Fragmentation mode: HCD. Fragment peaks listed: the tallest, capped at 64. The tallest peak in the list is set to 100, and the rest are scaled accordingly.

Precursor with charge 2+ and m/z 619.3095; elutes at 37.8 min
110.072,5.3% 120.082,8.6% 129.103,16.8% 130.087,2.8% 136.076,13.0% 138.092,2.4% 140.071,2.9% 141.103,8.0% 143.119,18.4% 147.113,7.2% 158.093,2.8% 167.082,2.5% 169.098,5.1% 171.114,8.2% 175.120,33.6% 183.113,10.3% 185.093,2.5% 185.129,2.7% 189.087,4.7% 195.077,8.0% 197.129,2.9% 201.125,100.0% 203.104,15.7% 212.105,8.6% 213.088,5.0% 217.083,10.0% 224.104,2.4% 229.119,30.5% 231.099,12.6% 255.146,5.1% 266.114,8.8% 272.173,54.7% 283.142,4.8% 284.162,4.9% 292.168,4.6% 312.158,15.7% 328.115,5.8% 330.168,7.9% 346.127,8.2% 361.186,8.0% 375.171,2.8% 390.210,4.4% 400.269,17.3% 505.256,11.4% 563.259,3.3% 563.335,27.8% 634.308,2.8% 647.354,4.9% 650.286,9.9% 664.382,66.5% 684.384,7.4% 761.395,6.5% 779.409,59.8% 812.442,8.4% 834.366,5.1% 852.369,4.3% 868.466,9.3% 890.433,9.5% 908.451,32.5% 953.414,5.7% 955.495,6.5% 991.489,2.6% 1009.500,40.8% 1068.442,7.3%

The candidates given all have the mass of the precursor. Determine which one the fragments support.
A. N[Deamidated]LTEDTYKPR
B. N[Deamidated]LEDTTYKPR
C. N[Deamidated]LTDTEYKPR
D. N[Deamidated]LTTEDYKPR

Choice A (N[Deamidated]LTEDTYKPR). b and y ion matches: 12 for A, 8 for B, 9 for C and 9 for D.

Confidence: 99%
Assigned peaks:
- 175.120: y1
- 272.173: y2
- 400.269: y3
- 563.335: y4
- 664.382: y5
- 779.409: y6
- 390.210: y6++
- 908.451: y7
- 1009.500: y8
- 505.256: y8++
- 229.119: b2
- 330.168: b3
- 158.093: y1-NH3
- 255.146: y2-NH3
- 647.354: y5-NH3
- 761.395: y6-H2O
- 890.433: y7-H2O
- 991.489: y8-H2O
- 312.158: b3-H2O
- 201.125: a2
- 189.087: internal DT-CO
- 203.104: internal TE-CO
- 213.088: internal TE-H2O
- 217.083: internal DT
- 231.099: internal TE
- 292.168: internal YK
- 328.115: internal TED-H2O
- 346.127: internal TED
- 136.076: Y immonium